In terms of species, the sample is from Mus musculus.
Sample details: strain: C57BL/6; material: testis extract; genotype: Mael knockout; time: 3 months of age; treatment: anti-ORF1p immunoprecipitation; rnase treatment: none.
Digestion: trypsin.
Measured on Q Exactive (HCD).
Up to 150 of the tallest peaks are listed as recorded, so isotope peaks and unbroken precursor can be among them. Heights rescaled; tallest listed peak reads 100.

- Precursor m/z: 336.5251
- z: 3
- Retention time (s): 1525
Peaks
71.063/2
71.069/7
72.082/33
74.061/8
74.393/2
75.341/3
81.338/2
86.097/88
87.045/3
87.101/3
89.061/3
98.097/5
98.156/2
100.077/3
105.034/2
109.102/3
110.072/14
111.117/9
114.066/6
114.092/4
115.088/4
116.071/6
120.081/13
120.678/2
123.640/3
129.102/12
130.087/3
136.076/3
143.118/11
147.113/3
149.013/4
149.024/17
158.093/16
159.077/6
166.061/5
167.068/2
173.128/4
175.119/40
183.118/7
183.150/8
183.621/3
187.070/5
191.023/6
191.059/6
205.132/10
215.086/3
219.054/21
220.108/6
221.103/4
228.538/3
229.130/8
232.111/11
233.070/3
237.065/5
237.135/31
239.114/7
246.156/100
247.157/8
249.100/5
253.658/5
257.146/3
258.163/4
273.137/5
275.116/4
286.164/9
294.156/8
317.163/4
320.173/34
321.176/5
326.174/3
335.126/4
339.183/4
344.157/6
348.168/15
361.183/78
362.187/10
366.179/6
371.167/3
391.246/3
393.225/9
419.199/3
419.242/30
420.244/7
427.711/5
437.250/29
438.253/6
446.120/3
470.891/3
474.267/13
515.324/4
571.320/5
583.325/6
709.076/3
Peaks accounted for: 175.119 y1+, 246.156 y2+, 361.183 y3+, 474.267 y4+, 571.320 y5+, 286.164 y5++, 237.135 b2+, 437.250 b4+, 158.093 y1-NH3+, 229.130 y2-NH3+, 344.157 y3-NH3+, 320.173 b3-H2O+, 419.242 b4-H2O+, 159.077 internal DA-CO, 187.070 internal DA, 221.103 internal HT-H2O, 239.114 internal HT, 326.174 internal PLD, 72.082 immonium V, 74.061 immonium T, 86.097 immonium L/I, 110.072 immonium H, 87.101 immonium L/I iso1, 247.157 y2+ iso1, 321.176 b3-H2O+ iso1, 362.187 y3+ iso1, 420.244 b4-H2O+ iso1, 438.253 b4+ iso1
Match: VHTVPLDAR 0.99
Mods: none | Calculated monoisotopic mass: 1006.5560 Da | Mass error: -2.5 ppm | Matched intensity: 63% | Backbone bonds with an ion: 6 of 8 | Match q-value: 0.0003 | Source protein: RISC-loading complex subunit TARBP2 (Tarbp2, P97473) | Position in protein: 224-232 | Protein's organism: Mus musculus | Observed mass: 1006.553 Da | Residues whose order the peaks leave open: V1-H2, T3-V4